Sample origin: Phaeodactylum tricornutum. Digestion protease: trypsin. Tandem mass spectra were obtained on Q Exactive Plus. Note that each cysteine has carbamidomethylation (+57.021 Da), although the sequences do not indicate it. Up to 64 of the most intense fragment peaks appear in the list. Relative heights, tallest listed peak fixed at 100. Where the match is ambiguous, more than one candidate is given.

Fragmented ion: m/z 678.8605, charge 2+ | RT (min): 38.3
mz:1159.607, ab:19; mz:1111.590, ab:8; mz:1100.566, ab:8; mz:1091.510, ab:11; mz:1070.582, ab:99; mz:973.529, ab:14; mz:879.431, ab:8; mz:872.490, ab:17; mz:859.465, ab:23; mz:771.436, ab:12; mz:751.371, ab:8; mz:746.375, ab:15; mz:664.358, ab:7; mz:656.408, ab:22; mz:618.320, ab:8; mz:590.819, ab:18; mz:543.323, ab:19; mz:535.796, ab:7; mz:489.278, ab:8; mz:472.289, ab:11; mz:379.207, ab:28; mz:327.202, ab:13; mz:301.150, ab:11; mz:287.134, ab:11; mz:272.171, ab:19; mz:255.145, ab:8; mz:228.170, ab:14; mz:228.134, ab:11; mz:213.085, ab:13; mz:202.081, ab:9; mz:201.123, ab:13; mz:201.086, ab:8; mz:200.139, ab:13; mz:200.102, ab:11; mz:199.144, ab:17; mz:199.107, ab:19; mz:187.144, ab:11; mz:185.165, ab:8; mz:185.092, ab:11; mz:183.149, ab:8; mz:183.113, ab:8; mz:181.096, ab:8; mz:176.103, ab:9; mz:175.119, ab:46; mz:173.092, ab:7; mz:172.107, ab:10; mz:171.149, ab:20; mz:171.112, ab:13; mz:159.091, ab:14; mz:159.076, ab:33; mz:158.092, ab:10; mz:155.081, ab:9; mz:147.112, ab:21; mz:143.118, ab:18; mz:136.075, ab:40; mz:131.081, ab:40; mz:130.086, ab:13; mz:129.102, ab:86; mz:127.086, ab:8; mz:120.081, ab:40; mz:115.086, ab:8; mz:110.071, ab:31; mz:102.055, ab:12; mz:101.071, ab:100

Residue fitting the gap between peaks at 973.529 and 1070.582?
Spacing 97.053 -> proline (P), residue mass 97.053.

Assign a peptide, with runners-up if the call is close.
SAQPTTDLASLPR (99%)

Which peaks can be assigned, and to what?
| m/z | ion |
|---|---|
| 101.071 | Q immonium |
| 1070.582 | y(10) |
| 175.119 | y(1) |
| 131.081 | a(2) |
| 159.076 | b(2) |
| 656.408 | y(6) |
| 543.323 | y(5) |
| 272.171 | y(2) |
| 590.819 | y(11)-H2O^2 |
| 872.490 | y(8) |
| 973.529 | y(9) |
| 771.436 | y(7) |
| 472.289 | y(4) |
| 287.134 | b(3) |
| 158.092 | y(1)-NH3 |
| 255.145 | y(2)-NH3 |
| 535.796 | y(10)^2 |

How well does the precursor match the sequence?
That is an error of +1.4 ppm, since the calculated m/z is 678.8595.

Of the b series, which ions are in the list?
b2 and b3.

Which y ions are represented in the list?
y1, y2, y4, y5, y6, y7, y8, y9 and y10.